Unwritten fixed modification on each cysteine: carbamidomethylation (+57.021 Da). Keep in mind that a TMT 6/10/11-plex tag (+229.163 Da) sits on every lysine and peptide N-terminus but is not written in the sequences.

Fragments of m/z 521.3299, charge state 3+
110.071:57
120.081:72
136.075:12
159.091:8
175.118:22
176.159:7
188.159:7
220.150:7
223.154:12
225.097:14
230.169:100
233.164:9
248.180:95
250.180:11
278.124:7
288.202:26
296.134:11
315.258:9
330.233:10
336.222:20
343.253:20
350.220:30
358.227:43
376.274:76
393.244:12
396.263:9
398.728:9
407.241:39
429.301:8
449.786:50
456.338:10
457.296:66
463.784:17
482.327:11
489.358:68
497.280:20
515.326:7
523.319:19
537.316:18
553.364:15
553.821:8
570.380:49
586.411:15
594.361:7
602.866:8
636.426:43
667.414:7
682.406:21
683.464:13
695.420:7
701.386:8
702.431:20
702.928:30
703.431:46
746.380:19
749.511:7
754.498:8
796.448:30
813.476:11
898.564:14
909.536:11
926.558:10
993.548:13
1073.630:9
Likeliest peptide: LRAENLFLK (confidence 99%)
Mass error: -5.0 ppm | Intensity explained: 46% | Bond coverage: 7 of 8 | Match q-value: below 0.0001 | From protein: Kinesin-like protein KIF15 (Kif15, Q6P9L6) | Order taken from the database: A3-E4
Assigned peaks: 120.081: immonium F | 230.169: intact tag | 250.180: b(2)++ | 315.258: a(1) | 343.253: b(1) | 350.220: b(4)++ | 376.274: y(1) | 398.728: b(5)-NH3++ | 407.241: b(5)++ | 463.784: b(6)++ | 482.327: b(2)-NH3 | 489.358: y(2) | 515.326: parent-H2O+++ | 523.319: y(7)-H2O++ | 537.316: b(7)++ | 553.364: b(3)-NH3 | 636.426: y(3) | 682.406: b(4)-NH3 | 749.511: y(4) | 796.448: b(5)-NH3 | 813.476: b(5) | 898.564: a(6) | 909.536: b(6)-NH3 | 926.558: b(6) | 1073.630: b(7)

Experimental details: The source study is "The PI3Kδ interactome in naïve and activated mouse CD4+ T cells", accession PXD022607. The specimen is from Mus musculus. The sample: material: CD4+ T cell blasts; extract: streptavidin affinity purification; mixed: p110δ-AviTag vs control pull-down, unstimulated vs TCR-stimulated. Proteins were cut into peptides with trypsin. Spectra from Q Exactive Plus, fragmentation method HCD.